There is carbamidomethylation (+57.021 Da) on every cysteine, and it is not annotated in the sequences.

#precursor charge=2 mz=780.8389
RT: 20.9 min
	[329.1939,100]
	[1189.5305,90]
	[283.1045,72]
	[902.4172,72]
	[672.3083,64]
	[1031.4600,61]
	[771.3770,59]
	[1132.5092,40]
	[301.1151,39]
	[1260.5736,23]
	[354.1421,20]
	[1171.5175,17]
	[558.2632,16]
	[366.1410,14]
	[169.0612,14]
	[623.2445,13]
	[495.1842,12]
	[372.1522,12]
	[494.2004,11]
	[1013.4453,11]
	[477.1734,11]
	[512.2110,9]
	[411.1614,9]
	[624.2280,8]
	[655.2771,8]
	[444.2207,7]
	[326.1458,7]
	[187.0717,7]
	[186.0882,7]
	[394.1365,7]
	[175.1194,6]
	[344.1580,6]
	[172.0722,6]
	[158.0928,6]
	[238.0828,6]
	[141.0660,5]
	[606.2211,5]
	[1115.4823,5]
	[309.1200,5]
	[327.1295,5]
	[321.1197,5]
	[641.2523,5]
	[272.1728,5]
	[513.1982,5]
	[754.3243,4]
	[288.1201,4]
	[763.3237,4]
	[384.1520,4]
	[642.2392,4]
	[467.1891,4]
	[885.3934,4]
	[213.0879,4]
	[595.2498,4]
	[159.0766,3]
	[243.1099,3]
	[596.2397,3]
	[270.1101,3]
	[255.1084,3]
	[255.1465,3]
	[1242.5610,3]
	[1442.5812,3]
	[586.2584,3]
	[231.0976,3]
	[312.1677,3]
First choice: EGNAGTEMVNNDGPR
Match confidence: secure
Other possibilities: nothing close
PTMs: none
Theoretical neutral mass: 1559.6634 Da
Precursor mass error: -0.1 ppm
Matched intensity: 86%
Backbone bonds with an ion: 13 of 14
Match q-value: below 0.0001
Protein's organism: Gibberella zeae
Neutral mass: 1559.663 Da
Stretches of unproven order: E1-G2
What each peak is: 329.1939 [y(3)], 1189.5305 [y(11)], 283.1045 [b(3)-H2O], 902.4172 [y(8)], 672.3083 [y(6)], 1031.4600 [y(9)], 771.3770 [y(7)], 1132.5092 [y(10)], 301.1151 [b(3)], 1260.5736 [y(12)], 354.1421 [b(4)-H2O], 1171.5175 [y(11)-H2O], 558.2632 [y(5)], 169.0612 [b(2)-H2O], 372.1522 [b(4)], 1013.4453 [y(9)-H2O], 512.2110 [b(6)-H2O], 411.1614 [b(5)-H2O], 655.2771 [y(6)-NH3], 444.2207 [y(4)], 187.0717 [b(2)], 186.0882 [internal NA], 175.1194 [y(1)], 344.1580 [a(4)], 172.0722 [internal GN], 158.0928 [y(1)-NH3], 1115.4823 [y(10)-NH3], 641.2523 [b(7)-H2O], 272.1728 [y(2)], 513.1982 [b(6)-NH3], 288.1201 [internal GTE], 384.1520 [internal NDGP], 642.2392 [b(7)-NH3], 885.3934 [y(8)-NH3], 213.0879 [internal TE-H2O], 159.0766 [a(2)], 243.1099 [internal GNA], 270.1101 [internal DGP], 255.1465 [y(2)-NH3], 1242.5610 [y(12)-H2O], 586.2584 [y(11)-H2O++], 231.0976 [internal TE], 312.1677 [y(3)-NH3]

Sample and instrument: The sample under study is from Fusarium graminearum. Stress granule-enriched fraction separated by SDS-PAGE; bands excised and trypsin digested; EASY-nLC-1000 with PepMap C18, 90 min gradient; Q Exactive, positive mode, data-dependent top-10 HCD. Conditions of this sample: extract: stress granule-enriched fraction. Digestion of the proteins employed trypsin. Data were collected on Q Exactive.